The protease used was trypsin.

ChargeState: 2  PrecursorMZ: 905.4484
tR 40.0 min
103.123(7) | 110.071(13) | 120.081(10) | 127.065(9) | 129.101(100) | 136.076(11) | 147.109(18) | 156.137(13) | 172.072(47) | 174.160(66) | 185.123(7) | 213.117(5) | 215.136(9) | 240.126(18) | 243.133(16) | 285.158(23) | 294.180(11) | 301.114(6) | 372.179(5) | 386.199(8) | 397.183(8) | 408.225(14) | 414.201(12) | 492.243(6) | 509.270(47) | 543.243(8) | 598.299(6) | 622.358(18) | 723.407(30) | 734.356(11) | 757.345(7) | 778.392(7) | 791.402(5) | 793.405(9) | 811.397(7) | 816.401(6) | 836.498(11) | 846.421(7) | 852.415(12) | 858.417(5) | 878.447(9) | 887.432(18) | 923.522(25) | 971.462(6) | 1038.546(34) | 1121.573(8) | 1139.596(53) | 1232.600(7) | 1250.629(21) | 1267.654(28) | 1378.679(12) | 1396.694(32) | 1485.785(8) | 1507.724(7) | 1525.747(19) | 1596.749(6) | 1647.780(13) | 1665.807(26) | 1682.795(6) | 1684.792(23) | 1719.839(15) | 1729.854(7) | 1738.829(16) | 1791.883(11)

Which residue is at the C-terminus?
K (lysine).

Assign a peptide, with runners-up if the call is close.
GNIEEQTDSLTITNFK
Probability: 0.99

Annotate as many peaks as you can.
{"Imm-F": 120.081, "y1-H2O": 129.101, "b2": 172.072, "int(IE)": 243.133, "b3": 285.158, "y2": 294.180, "int(IEE)": 372.179, "y3": 408.225, "b4": 414.201, "y4-NH3": 492.243, "y4": 509.270, "b5": 543.243, "y5": 622.358, "y6": 723.407, "y14-NH3^2+": 811.397, "y7": 836.498, "y8": 923.522, "y9": 1038.546, "y10-H2O": 1121.573, "y10": 1139.596, "y11-NH3": 1250.629, "y11": 1267.654, "y12-H2O": 1378.679, "y12": 1396.694, "y13-H2O": 1507.724, "y13": 1525.747}

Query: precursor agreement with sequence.
Calculated m/z 905.4469 implies an error of +1.7 ppm.

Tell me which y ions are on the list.
y2, y3, y4, y5, y6, y7, y8, y9, y10, y11, y12 and y13.

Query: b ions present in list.
b2, b3, b4 and b5.